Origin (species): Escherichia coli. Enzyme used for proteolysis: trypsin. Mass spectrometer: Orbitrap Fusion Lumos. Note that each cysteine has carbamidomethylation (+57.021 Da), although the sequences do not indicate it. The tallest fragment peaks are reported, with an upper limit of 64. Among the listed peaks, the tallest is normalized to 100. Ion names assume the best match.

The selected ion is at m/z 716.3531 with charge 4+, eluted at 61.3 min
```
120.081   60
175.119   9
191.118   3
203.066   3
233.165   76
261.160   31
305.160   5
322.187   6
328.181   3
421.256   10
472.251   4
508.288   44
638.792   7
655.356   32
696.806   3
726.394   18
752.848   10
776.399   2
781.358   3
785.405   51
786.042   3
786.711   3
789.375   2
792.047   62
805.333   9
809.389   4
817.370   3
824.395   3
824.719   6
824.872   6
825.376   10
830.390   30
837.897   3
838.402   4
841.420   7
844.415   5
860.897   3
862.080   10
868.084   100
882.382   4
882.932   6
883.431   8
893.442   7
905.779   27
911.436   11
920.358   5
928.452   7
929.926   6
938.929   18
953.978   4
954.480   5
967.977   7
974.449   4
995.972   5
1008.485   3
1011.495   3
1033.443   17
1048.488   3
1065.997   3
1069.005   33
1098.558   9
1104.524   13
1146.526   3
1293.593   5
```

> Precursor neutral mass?
The calculation (m/z − 1.00728) × 4 returns 2861.383 Da.

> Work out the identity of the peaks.
y(1) +R (175.119); y(2) +F (322.187); y(3) +V (421.256); y(4) +S (508.288); y(5) +F (655.356); y(5)^2 (328.181); y(6) +A (726.394); y(7) +D (841.420); y(8) +S (928.452); y(10) +GL (1098.558); y(14)^2 (785.405); y(16)^2 +TD (893.442); y(18)^2 +TE (1008.485); y(19)^2 +D (1065.997); y(21)^3 +SR (792.047); y(22)^3 +D (830.390); y(23)^3 +I (868.084); y(24)^3 +L (905.779); b(2) +FL (261.160); b(11) (1293.593); b(16)^2 (911.436); b(17)^2 +L (967.977); b(18)^2 +S (1011.495); b(19)^2 +D (1069.005); b(20)^2 +A (1104.524); y(2)-NH3 (305.160); y(7)-NH3 (824.395); y(14)-H2O^2 (776.399); b(11)-NH3^2 (638.792); a(2) (233.165); internal-DS (203.066); internal-IDSR (472.251); immonium F (120.081)

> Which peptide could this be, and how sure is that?
FLIDSRDTETDSRLDGLSDAFSVFR
Estimated probability: 99%

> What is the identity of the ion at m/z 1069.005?
mz=1069.005; ion=b(19)^2; description=the first 19 residues (FLIDSRDTETDSRLDGLSD), charge 2+